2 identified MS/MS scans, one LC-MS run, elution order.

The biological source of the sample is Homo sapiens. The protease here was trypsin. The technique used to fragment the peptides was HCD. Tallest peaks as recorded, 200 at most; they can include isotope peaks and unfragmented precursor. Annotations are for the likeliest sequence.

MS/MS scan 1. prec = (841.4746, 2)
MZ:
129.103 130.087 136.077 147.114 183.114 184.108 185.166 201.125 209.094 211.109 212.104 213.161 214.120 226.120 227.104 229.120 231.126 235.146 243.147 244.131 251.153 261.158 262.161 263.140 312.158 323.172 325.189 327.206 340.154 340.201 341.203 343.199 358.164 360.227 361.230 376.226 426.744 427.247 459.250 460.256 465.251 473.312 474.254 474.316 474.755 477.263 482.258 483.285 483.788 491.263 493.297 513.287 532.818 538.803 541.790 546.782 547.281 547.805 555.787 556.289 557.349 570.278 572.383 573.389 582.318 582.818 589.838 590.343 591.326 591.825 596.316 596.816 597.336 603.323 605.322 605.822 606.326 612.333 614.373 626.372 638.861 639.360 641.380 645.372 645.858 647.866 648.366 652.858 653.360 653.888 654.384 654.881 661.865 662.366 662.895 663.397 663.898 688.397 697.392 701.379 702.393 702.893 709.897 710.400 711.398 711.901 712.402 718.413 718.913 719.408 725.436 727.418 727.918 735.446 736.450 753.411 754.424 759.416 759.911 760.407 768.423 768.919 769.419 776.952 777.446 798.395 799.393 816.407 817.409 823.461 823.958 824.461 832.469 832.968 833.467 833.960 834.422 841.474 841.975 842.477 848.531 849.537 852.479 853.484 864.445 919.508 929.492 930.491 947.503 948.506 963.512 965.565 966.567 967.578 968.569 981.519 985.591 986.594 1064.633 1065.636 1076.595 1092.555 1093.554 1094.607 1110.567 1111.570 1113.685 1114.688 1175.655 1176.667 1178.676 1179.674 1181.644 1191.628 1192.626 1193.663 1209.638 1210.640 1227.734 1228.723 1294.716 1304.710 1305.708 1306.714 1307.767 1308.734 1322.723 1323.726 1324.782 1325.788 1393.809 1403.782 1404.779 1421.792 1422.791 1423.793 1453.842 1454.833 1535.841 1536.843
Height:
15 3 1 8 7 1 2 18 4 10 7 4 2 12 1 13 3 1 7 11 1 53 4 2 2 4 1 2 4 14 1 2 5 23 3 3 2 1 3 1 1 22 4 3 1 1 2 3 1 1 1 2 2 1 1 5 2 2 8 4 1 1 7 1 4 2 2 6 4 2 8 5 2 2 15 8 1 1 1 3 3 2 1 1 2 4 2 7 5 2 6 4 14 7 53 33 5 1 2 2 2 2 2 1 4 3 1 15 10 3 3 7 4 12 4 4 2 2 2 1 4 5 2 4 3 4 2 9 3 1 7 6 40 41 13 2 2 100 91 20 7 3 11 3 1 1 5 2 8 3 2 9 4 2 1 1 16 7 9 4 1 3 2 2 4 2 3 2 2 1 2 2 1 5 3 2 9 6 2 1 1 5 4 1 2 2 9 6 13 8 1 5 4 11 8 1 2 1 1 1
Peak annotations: 841.474 = parent(2+) | 841.975 = parent(2+) 13C | 261.158 = y(2) | 662.895 = y(11)(2+) | 832.968 = parent-H2O(2+) 13C | 832.469 = parent-H2O(2+) | 663.397 = y(11)(2+) 13C | 360.227 = y(3) | 473.312 = y(4) | 842.477 = parent(2+) 13C2 | 201.125 = a(2) | 985.591 = y(8) | 129.103 = y(1)-H2O | 605.322 = b(10)(2+) | 718.413 = y(6)-NH3 | 340.201 = int(PNK) | 661.865 = b(11)(2+) | 833.467 = parent-H2O(2+) 13C2 | 1324.782 = y(11) | 229.120 = b(2) | 735.446 = y(6) | 244.131 = y(2)-NH3 | 1421.792 = b(12) | 211.109 = b(2)-H2O | 1209.638 = b(10) | 1322.723 = b(11) | 816.407 = b(7)-H2O | 596.316 = b(10)-H2O(2+) | 1422.791 = b(12) 13C | 1325.788 = y(11) 13C | 605.822 = b(10)(2+) 13C | 147.114 = y(1) | 947.503 = b(8) | 555.787 = b(9)(2+) | 986.594 = y(8) 13C | 848.531 = y(7) | 662.366 = b(11)(2+) 13C | 212.104 = int(PN) | 243.147 = y(2)-H2O | 727.418 = y(12)(2+) | 652.858 = b(11)-H2O(2+) | 572.383 = y(5) | 590.343 = int(PNKHI) | 654.384 = y(11)-NH3(2+) | 1323.726 = b(11) 13C | 1210.640 = b(10) 13C | 1191.628 = b(10)-H2O | 596.816 = b(10)-H2O(2+) 13C | 663.898 = y(11)(2+) 13C2 | 1403.782 = b(12)-H2O | 546.782 = b(9)-H2O(2+) | 358.164 = b(3) | 768.919 = b(13)(2+) 13C | 929.492 = b(8)-H2O | 1304.710 = b(11)-H2O | 653.360 = b(11)-H2O(2+) 13C | 209.094 = int(EP-H2O) | 711.398 = b(12)(2+) | 1110.567 = b(9) | 753.411 = int(PNKHIY) | 262.161 = y(2) 13C | 727.918 = y(12)(2+) 13C | 654.881 = y(11)-NH3(2+) 13C | 1404.779 = b(12)-H2O 13C | 768.423 = b(13)(2+) | 736.450 = y(6) 13C | 556.289 = b(9)(2+) 13C | 776.952 = y(13)(2+) | 474.254 = b(8)(2+) | 213.161 = int(VL) | 1305.708 = b(11)-H2O 13C | 340.154 = b(3)-H2O | 376.226 = int(IYV) | 711.901 = b(12)(2+) 13C | 474.316 = y(4) 13C | 1113.685 = y(9) | 1092.555 = b(9)-H2O | 1192.626 = b(10)-H2O 13C | 130.087 = y(1)-NH3 | 948.506 = b(8) 13C | 817.409 = b(7)-H2O 13C | 361.230 = y(3) 13C | 849.537 = y(7) 13C | 513.287 = int(HIYV) | 702.393 = b(12)-H2O(2+) | 547.281 = b(9)-H2O(2+) 13C | 759.911 = b(13)-NH3(2+) | 1111.570 = b(9) 13C | 343.199 = y(3)-NH3 | 185.166 = int(VL-CO) | 930.491 = b(8)-H2O 13C | 263.140 = int(YV) | 1227.734 = y(10) | 1307.767 = y(11)-NH3 | 327.206 = int(LVN) | 702.893 = b(12)-H2O(2+) 13C | 769.419 = b(13)(2+) 13C2 | 214.120 = int(VN) | 834.422 = b(7) | 1093.554 = b(9)-H2O 13C | 759.416 = b(13)-H2O(2+) | 1114.688 = y(9) 13C | 614.373 = y(10)(2+) | 1536.843 = b(13) 13C | 465.251 = b(8)-H2O(2+) | 606.326 = b(10)(2+) 13C2 | 1423.793 = b(12) 13C2 | 573.389 = y(5) 13C | 968.569 = y(8)-NH3 | 251.153 = int(HI) | 184.108 = int(PN-CO) | 227.104 = int(EP) | 136.077 = Y immonium | 557.349 = y(9)(2+) | 1535.841 = b(13) | 760.407 = b(13)-NH3(2+) 13C | 341.203 = int(PNK) 13C | 235.146 = int(YV-CO) | 919.508 = a(8) | 493.297 = y(8)(2+) | 474.755 = b(8)(2+) 13C | 1181.644 = a(10) | 1306.714 = b(11)-H2O 13C2 | 477.263 = int(PNKH) | 712.402 = b(12)(2+) 13C2
Peptide call: EVEPNKHIYVLVNK 99%
Calculated monoisotopic mass: 1680.9199 Da

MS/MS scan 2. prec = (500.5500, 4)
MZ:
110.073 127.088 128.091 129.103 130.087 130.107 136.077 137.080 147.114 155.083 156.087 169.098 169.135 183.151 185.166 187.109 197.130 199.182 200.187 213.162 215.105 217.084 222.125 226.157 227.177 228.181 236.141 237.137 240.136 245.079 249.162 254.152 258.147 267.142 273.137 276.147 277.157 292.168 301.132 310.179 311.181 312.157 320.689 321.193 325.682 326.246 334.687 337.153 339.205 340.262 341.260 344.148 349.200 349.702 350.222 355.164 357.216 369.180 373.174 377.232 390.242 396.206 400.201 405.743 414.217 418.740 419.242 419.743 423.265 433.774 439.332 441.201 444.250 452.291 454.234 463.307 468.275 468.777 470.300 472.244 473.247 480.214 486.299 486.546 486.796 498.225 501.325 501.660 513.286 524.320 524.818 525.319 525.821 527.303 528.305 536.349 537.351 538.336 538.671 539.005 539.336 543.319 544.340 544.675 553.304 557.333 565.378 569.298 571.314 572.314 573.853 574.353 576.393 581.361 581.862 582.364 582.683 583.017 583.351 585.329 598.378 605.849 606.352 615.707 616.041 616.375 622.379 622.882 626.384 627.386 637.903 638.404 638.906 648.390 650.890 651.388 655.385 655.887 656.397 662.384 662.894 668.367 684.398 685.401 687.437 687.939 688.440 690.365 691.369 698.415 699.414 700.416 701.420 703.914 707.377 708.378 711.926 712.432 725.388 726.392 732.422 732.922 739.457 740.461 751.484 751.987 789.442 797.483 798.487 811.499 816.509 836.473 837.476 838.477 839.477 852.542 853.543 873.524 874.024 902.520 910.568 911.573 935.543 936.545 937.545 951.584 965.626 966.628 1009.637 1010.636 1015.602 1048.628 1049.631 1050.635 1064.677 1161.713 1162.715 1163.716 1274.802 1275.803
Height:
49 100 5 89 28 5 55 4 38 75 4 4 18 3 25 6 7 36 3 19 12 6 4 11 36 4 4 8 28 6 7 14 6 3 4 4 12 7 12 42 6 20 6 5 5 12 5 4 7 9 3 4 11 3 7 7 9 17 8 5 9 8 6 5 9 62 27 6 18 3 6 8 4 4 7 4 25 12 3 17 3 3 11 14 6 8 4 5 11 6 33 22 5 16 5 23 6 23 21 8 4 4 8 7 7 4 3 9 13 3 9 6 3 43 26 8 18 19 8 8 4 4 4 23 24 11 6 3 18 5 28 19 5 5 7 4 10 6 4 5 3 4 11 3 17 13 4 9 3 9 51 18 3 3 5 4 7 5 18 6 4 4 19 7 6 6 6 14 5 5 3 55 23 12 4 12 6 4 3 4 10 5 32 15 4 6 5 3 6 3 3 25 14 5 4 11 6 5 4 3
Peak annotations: 127.088 = a(2) | 129.103 = y(1)-H2O | 155.083 = b(2) | 418.740 = y(6)(2+) | 836.473 = y(6) | 136.077 = Y immonium | 699.414 = y(5) | 110.073 = H immonium | 581.361 = y(9)(2+) | 310.179 = y(2) | 147.114 = y(1) | 199.182 = int(II-CO) | 227.177 = int(II) | 524.818 = y(8)(2+) | 935.543 = y(7) | 130.087 = y(1)-NH3 | 240.136 = int(EK-H2O) | 637.903 = y(10)(2+) | 419.242 = y(6)(2+) 13C | 581.862 = y(9)(2+) 13C | 1048.628 = y(8) | 468.275 = y(7)(2+) | 185.166 = int(VI-CO) | 616.041 = y(15)(3+) 13C | 615.707 = y(15)(3+) | 837.476 = y(6) 13C | 536.349 = y(4) | 525.319 = y(8)(2+) 13C | 312.157 = int(PVD) | 583.017 = y(14)(3+) 13C | 638.404 = y(10)(2+) 13C | 213.162 = int(VI) | 582.683 = y(14)(3+) | 725.388 = b(7) | 423.265 = y(3) | 169.135 = int(PV-CO) | 700.416 = y(5) 13C | 472.244 = int(VDEK) | 687.437 = y(11)(2+) | 369.180 = b(4) | 527.303 = int(HYLL) | 936.545 = y(7) 13C | 1049.631 = y(8) 13C | 254.152 = b(3) | 486.546 = y(16)(4+) 13C | 687.939 = y(11)(2+) 13C | 838.477 = y(6) 13C2 | 215.105 = int(VD) | 301.132 = int(HY) | 326.246 = int(VII) | 277.157 = int(YL) | 468.777 = y(7)(2+) 13C | 513.286 = int(LVHY) | 226.157 = a(3) | 1161.713 = y(9) | 486.299 = y(16)(4+) | 616.375 = y(15)(3+) 13C2 | 414.217 = int(HYL) | 569.298 = int(PVDEK) | 390.242 = int(YLL) | 357.216 = int(EKV) | 340.262 = int(IIL) | 582.364 = y(9)(2+) 13C2 | 498.225 = b(5) | 583.351 = y(14)(3+) 13C2 | 544.340 = y(13)(3+) | 237.137 = int(VH) | 441.201 = int(PVDE) | 373.174 = int(DEK) | 553.304 = int(YLLY) | 249.162 = int(YL-CO) | 350.222 = int(LVH) | 197.130 = int(PV) | 292.168 = y(2)-H2O | 339.205 = int(EKV-H2O) | 355.164 = int(DEK-H2O) | 650.890 = b(12)(2+) | 544.675 = y(13)(3+) 13C | 400.201 = int(VHY) | 751.484 = y(12)(2+) | 1162.715 = y(9) 13C | 726.392 = b(7) 13C | 419.743 = y(6)(2+) 13C2 | 439.332 = int(VIIL) | 537.351 = y(4) 13C | 217.084 = int(DE-CO) | 311.181 = y(2) 13C | 245.079 = int(DE) | 751.987 = y(12)(2+) 13C | 258.147 = int(EK) | 187.109 = int(VD-CO) | 486.796 = y(16)(4+) 13C2 | 525.821 = y(8)(2+) 13C2 | 638.906 = y(10)(2+) 13C2 | 528.305 = int(HYLL) 13C | 707.377 = b(7)-H2O | 128.091 = a(2) 13C | 1050.635 = y(8) 13C2 | 1163.716 = y(9) 13C2 | 130.107 = y(1)-H2O 13C | 1274.802 = y(10) | 732.922 = b(13)(2+) 13C | 668.367 = int(PVDEKV) | 463.307 = int(ILVH) | 236.141 = b(3)-H2O | 732.422 = b(13)(2+) | 651.388 = b(12)(2+) 13C | 688.440 = y(11)(2+) 13C2 | 839.477 = y(6) 13C3 | 273.137 = int(HY-CO) | 344.148 = int(VDE) | 708.378 = b(7)-H2O 13C | 937.545 = y(7) 13C2 | 156.087 = b(2) 13C | 137.080 = Y immonium 13C | 228.181 = int(II) 13C | 873.524 = y(14)(2+) | 473.247 = int(VDEK) 13C | 874.024 = y(14)(2+) 13C | 1275.803 = y(10) 13C | 701.420 = y(5) 13C2 | 480.214 = b(5)-H2O | 341.260 = int(KVI) | 200.187 = int(II-CO) 13C | 470.300 = int(EKVI)
Peptide call: GPVDEKVIILVHYLLYK 99%
Calculated monoisotopic mass: 1998.1554 Da